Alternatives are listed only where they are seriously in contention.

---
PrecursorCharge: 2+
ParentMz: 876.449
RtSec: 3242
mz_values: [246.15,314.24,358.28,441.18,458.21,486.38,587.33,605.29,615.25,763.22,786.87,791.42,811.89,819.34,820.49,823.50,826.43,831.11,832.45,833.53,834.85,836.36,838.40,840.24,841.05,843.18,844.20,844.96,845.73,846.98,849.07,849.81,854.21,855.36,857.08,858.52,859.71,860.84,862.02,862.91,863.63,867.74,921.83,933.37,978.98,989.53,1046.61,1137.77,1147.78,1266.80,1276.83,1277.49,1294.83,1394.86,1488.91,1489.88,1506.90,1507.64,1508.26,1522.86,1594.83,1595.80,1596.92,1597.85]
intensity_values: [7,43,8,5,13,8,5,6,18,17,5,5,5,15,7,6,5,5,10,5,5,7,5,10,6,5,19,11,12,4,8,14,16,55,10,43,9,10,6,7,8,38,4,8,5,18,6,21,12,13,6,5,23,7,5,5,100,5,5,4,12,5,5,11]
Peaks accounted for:
  246.15 y2 +AR
  605.29 y5 +FPD
  763.22 y7 +GT
  933.37 y8 +K[Acetyl]
  1137.77 y10 +GF
  1266.80 y11 +E
  1394.86 y12 +Q
  358.28 b1 +[TMT6plex]-Q
  486.38 b2 +Q
  615.25 b3 +E
  819.34 b5 +GF
  989.53 b6 +K[Acetyl]
  1046.61 b7 +G
  1147.78 b8 +T
  1294.83 b9 +F
  1506.90 b11 +PD
  441.18 y4-NH3
  1276.83 b9-H2O
  1488.91 b11-H2O
  1489.88 b11-NH3
  791.42 a5
  458.21 y4 or a2
  867.74 parent-H2O++
  820.49 b5 isotope
Leading candidate: [TMT6plex]-QQEGFK[Acetyl]GTFPDAR [confident]
Molecular formula: C75[13C]4H119N20[15N]O24
Share of listed intensity explained: 47%
Cleavages seen: 9 of 12
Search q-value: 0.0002
Organism: Homo sapiens
Precursor neutral mass: 1750.883 Da

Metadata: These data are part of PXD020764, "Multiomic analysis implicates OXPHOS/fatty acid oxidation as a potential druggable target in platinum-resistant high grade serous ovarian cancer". Sample from Homo sapiens. Proteolysis was carried out with trypsin. Measured on Orbitrap Fusion (CID). Low-resolution MS/MS; allow 0.5 m/z on fragment masses.